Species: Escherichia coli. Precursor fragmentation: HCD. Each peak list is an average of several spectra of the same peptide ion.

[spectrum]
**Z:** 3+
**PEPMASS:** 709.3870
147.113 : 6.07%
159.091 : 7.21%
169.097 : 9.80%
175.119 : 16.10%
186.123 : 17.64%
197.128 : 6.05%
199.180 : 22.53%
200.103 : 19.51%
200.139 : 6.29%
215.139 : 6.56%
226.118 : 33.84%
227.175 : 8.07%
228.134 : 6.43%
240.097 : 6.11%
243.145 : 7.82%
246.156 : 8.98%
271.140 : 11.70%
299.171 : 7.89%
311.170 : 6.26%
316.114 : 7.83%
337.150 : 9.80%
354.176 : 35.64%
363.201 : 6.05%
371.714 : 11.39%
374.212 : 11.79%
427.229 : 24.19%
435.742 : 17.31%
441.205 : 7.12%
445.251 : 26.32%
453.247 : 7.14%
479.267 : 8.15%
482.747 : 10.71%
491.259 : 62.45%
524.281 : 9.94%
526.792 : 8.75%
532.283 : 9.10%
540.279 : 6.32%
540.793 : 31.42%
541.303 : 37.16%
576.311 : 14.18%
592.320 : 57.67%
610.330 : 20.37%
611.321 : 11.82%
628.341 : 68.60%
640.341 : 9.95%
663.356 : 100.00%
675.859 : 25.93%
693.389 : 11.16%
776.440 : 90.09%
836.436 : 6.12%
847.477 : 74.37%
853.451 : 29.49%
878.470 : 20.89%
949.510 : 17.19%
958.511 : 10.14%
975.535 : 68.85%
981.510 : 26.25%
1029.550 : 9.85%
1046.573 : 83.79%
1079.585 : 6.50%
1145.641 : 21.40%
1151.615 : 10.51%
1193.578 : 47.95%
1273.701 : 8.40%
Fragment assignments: 175.119 y(1) +R | 246.156 y(2) +A | 374.212 y(3) +Q | 445.251 y(4) +A | 592.320 y(5) +F | 663.356 y(6) +A | 776.440 y(7) +I | 847.477 y(8) +A | 975.535 y(9) +Q | 1046.573 y(10) +A | 1145.641 y(11) +V | 1273.701 y(12) +Q | 200.103 b(2) +[Carbamidomethyl]-AA | 541.303 b(6) | 628.341 b(7) +S | 363.201 b(8)++ +P | 853.451 b(9) +Q | 427.229 b(9)++ | 981.510 b(10) +Q | 491.259 b(10)++ | 540.793 b(11)++ +V | 1151.615 b(12) +A | 576.311 b(12)++ | 640.341 b(13)++ +Q | 675.859 b(14)++ +A | 958.511 y(9)-NH3 | 1029.550 y(10)-NH3 | 311.170 b(3)-NH3 | 524.281 b(6)-NH3 | 610.330 b(7)-H2O | 482.747 b(10)-NH3++ | 532.283 b(11)-NH3++ | 186.123 int KG | 200.139 int AK | 226.118 int PQ | 228.134 int QV | 243.145 int KGG | 271.140 int AQA | 299.171 int QVA | 354.176 int PQQ | 441.205 int SPQQ | 453.247 int PQQV
Ranked matches:
1. [Carbamidomethyl]-AAKGGVSPQQVAQAIAFAQAR - secure, 98%
Modifications: carbamidomethylation on the N-terminus | Calculated mass: 2125.1392 Da | Explained intensity: 81% | Backbone bonds with an ion: 16 of 20 | Species: Escherichia coli